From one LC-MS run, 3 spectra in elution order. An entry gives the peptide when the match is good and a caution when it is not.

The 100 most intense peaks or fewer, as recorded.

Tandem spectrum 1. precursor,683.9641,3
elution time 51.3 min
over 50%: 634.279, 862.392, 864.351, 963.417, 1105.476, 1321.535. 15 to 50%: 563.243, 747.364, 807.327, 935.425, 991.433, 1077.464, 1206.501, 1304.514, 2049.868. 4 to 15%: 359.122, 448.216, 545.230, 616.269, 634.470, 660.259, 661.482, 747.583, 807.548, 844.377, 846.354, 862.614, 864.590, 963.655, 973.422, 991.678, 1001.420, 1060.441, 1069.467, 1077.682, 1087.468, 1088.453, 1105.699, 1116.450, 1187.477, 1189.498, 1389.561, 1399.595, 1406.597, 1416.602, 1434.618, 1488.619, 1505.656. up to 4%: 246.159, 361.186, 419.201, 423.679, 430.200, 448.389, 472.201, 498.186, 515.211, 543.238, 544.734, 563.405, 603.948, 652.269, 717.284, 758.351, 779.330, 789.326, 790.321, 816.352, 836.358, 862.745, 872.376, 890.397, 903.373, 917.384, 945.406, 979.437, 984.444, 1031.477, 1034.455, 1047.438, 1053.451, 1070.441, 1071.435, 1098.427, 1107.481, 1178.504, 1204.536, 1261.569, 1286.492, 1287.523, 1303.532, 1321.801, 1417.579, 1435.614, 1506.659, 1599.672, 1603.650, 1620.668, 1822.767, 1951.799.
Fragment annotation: y2 +AR 246.159; y3 +D 361.186; y4 +S 448.216; y5 +D 563.243; y6 +A 634.279; y7 +L 747.364; y8 +D[Dehydrated] 844.377; y9 +E 973.422; y10 +N 1087.468; y14 1505.656; b5 545.230; b6 +D 660.259; b7 +F 807.327; b8 +G 864.351; b9 +V 963.417; b10 +N 1077.464; b11 +E 1206.501; b12 +D[Dehydrated] 1303.532; b12 2+ 652.269; b13 +L 1416.602; y4-H2O 430.200; y6-H2O 616.269; y10-H2O 1069.467; y10-NH3 1070.441; y14-NH3 1488.619; b7-H2O 789.326; b8-H2O 2+ 423.679; b9-H2O 945.406; b10-NH3 1060.441; b12-NH3 1286.492; b13-NH3 1399.595; b16-H2O 2+ 836.358; a7 779.330; a9 935.425; a11 1178.504; p 2049.868; y10-NH3 isotope 1071.435; y14 isotope 1506.659
Assignment: GDRSEDFGVNED[Dehydrated]LADSDAR
Chance of being right: 0.40
Could also be: GDRSEDFGVNE[Dehydrated]DLADSDAR (prob. 0.40)
These differ only in where the modification sits.

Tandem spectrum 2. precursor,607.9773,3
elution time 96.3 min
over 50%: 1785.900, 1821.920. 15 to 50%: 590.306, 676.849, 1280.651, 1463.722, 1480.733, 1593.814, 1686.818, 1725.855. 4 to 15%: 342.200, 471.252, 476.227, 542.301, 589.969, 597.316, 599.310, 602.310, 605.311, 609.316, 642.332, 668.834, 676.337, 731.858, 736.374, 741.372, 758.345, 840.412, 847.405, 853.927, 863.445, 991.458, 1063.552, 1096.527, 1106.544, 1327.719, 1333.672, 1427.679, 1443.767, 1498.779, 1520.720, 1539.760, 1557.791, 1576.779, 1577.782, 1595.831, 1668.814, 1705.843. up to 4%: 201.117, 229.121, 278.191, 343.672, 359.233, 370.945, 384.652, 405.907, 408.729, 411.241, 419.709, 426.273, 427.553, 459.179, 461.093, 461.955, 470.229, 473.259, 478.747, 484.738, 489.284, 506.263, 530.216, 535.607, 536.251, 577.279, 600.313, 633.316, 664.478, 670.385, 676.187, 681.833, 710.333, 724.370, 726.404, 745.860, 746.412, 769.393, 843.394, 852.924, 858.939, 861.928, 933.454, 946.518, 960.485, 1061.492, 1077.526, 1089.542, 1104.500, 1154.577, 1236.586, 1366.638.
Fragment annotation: y3 +LAR 359.233; y6 +KEE[Cation:Al] 769.393; y7 +A 840.412; y8 2+ +Q 484.738; y9 +Q 1096.527; y10 2+ +L 605.311; y11 +A 1280.651; y12 2+ +A 676.337; y13 +E 1480.733; y14 +L 1593.814; y15 2+ +E 861.928; b2 +VE 229.121; b3 +L 342.200; b4 +E 471.252; b7 +AAL 726.404; b13 1463.722; b14 +L 1576.779; y8-NH3 2+ 476.227; y12-H2O 1333.672; y13-H2O 2+ 731.858; y15-NH3 1705.843; y15-H2O 2+ 852.924; p-NH3 3+ 602.310; p 1821.920; b14 isotope 1577.782
Assignment: VELEAALQQAKEELAR + an aluminium ion in place of three protons (+23.958 Da) (site open)
Chance of being right: 0.90

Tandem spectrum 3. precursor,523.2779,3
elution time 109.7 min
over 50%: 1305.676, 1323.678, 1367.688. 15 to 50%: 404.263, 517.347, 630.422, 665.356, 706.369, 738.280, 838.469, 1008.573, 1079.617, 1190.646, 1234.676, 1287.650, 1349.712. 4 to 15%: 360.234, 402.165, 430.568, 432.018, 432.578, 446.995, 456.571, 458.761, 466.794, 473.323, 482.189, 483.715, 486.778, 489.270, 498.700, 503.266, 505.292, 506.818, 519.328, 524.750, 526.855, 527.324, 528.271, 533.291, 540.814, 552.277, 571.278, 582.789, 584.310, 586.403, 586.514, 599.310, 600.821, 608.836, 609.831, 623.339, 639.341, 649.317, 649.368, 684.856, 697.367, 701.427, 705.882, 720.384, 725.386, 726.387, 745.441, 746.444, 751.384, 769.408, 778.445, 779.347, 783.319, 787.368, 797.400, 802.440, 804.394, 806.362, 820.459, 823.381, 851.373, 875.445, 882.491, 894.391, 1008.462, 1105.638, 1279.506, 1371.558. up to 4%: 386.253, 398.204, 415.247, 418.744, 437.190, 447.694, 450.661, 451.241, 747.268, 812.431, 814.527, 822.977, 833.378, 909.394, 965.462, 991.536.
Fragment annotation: y3 +TKR 404.263; y4 +L 517.347; y5 +I 630.422; y6 +D[Cation:Al] 769.408; y7 +I 882.491; y12 2+ 706.369; b13 2+ 697.367; y3-H2O 386.253; y9-NH3 1079.617
Assignment: GVDEATIIDILTKR and an aluminium ion in place of three protons (+23.958 Da), position not fixed by the fragments
Chance of being right: 0.40

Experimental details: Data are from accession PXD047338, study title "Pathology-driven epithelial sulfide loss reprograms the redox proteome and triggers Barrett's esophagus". Material from Homo sapiens was analysed. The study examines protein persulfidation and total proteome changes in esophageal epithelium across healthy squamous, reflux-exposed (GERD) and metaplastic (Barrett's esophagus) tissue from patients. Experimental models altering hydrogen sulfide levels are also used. enzyme=trypsin. The experiment used timsTOF Pro 2 as its mass spectrometer.